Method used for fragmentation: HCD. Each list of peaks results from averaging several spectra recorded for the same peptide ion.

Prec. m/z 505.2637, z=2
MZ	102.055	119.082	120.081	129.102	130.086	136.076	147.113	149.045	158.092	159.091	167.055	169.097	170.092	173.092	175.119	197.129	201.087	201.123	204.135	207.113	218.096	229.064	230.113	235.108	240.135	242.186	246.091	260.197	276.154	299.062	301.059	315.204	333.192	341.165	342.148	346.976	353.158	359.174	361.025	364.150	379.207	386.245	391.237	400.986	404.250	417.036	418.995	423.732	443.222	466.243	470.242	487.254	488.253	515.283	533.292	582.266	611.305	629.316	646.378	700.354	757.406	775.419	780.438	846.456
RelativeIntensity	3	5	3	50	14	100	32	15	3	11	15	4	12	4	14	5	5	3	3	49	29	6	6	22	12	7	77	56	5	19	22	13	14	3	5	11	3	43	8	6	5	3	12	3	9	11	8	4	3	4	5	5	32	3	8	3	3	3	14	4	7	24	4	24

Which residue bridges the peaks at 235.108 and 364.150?
The gap is 129.042, which matches glutamate (E), residue mass 129.043.

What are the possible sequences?
YAELEKEK 99%

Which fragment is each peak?
y1+ 147.11, y2+ 276.15, y3+ 404.25, y4+ 533.29, y5+ 646.38, y6+ 775.42, y7+ 846.46, y7++ 423.73, b2+ 235.11, b3+ 364.15, y1-H2O+ 129.10, y1-NH3+ 130.09, y3-H2O+ 386.25, y4-H2O+ 515.28, y6-H2O+ 757.41, y6-H2O++ 379.21, b6-NH3++ 359.17, a2+ 207.11, int(AE-CO) 173.09, int(AE) 201.09, immonium E 102.06, immonium Y 136.08

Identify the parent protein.
Uncharacterized protein YibL (yibL, P0ADK8), residues 35 to 42.

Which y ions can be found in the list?
y1, y2, y3, y4, y5, y6 and y7.

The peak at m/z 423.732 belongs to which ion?
The ion y7++ gives the peak at m/z 423.732; it corresponds to the last 7 residues (AELEKEK), charge 2+.